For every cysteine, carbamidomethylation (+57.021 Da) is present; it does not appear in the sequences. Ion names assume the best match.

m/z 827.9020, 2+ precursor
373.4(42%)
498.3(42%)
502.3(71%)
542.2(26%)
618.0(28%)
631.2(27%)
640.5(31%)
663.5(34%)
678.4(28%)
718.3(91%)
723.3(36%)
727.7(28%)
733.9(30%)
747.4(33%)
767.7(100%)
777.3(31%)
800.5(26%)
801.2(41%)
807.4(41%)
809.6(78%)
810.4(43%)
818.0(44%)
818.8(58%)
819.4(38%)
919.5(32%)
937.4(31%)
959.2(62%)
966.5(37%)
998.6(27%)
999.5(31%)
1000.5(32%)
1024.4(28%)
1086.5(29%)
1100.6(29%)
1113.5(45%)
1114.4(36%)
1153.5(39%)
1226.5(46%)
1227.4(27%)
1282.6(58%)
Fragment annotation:
373.4 → y_3
502.3 → y_4
631.2 → y_5
718.3 → y_6
819.4 → y_7
966.5 → y_8
1113.5 → y_9
1226.5 → y_10
663.5 → y_11++
727.7 → y_12++
542.2 → b_5
937.4 → b_8
1024.4 → b_9
1153.5 → b_10
1282.6 → b_11
818.8 → precursor-H2O++
1114.4 → y_9 13C
1227.4 → y_10 13C
Suggested sequence: SLEVIM[+15.9949]FTSEEPTR
Certainty: confident
PTMs: oxidation on M6
Molecular formula: C71H115N17O26S
Calculated mass: 1653.7920 Da
Precursor error: -1.5 ppm
Share of listed intensity explained: 47%
Cleavages seen: 10 of 13
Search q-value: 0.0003
Protein match: Peptidase M20 dimerisation domain-containing protein (KP509_33G047900, A0A8T2QQI1)
Position in protein: 157-170
Organism: Ceratopteris richardii
Order not shown by the fragments: S1-L2, P12-R14

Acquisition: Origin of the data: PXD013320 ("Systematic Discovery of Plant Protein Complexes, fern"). Biological source: Ceratopteris richardii. The sample: run type: fraction series; material: frond extract; extract: native extract, size exclusion chromatography. The peptides result from digestion with trypsin. MS used: Orbitrap Fusion. MS2 resolution: low (0.5 m/z tolerance).